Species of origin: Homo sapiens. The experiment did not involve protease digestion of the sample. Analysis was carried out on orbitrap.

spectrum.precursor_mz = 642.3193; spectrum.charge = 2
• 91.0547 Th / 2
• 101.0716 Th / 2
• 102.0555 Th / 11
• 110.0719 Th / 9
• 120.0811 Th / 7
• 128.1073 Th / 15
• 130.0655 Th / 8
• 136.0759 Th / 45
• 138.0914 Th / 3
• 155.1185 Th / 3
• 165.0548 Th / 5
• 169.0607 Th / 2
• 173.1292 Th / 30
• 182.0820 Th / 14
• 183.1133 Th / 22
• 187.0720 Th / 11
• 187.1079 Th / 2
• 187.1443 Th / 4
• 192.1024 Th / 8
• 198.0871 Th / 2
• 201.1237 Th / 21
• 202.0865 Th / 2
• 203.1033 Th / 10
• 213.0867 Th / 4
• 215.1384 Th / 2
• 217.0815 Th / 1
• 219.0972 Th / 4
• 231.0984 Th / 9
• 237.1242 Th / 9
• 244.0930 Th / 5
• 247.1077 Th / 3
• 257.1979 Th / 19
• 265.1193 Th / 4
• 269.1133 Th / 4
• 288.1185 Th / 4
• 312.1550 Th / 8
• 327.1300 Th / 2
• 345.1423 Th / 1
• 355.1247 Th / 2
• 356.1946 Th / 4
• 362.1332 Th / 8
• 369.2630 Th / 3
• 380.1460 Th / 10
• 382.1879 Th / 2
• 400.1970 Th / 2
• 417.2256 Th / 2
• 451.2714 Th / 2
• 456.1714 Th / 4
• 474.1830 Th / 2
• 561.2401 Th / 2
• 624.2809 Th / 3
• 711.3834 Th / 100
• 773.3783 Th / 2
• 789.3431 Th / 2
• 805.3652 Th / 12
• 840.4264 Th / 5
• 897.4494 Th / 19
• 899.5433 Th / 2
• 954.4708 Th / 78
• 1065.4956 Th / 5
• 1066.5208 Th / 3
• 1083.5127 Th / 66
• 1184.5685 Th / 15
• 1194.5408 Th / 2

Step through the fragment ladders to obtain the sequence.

Neutral precursor mass: 1282.624 Da, from m/z 642.3193 at charge 2+.

y ladder (C-terminus first), start = water + proton (19.018):
y1 182.0820: +163.0642 = Y
y3 451.2714: +269.1894 = perhaps L/I + R (order unknown)
y5 711.3834: +260.1120 = perhaps L/I + M(+15.99), or P + Y (order unknown)
y6 840.4264: +129.0430 = E
y7 897.4494: +57.0230 = G
y8 954.4708: +57.0214 = G
y9 1083.5127: +129.0419 = E
y10 1184.5685: +101.0558 = T
Last y ion to MH+: 99.06 = V

So far the sequence reads VTEGGE<260.1120><269.1894>Y, with masses in place of the unread parts.

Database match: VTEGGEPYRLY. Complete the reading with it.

PY accounts for the 260.1120 gap (calc. 260.116).
RL accounts for the 269.1894 gap (calc. 269.185).
The whole peptide comes to 1282.619 Da, against 1282.624 measured.

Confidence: very strong
Ions assigned:
- 182.0820: y1
- 451.2714: y3
- 711.3834: y5
- 356.1946: y5++
- 840.4264: y6
- 897.4494: y7
- 954.4708: y8
- 1083.5127: y9
- 1184.5685: y10
- 201.1237: b2
- 1065.4956: y9-H2O
- 183.1133: b2-H2O
- 312.1550: b3-H2O
- 173.1292: a2
- 169.0607: internal-EG-H2O
- 187.0720: internal-EG
- 203.1033: internal-TE-CO
- 213.0867: internal-TE-H2O
- 231.0984: internal-TE
- 244.0930: internal-EGG
- 288.1185: internal-TEG
- 345.1423: internal-TEGG
- 417.2256: internal-PYR
- 102.0555: Imm-E
- 136.0759: Imm-Y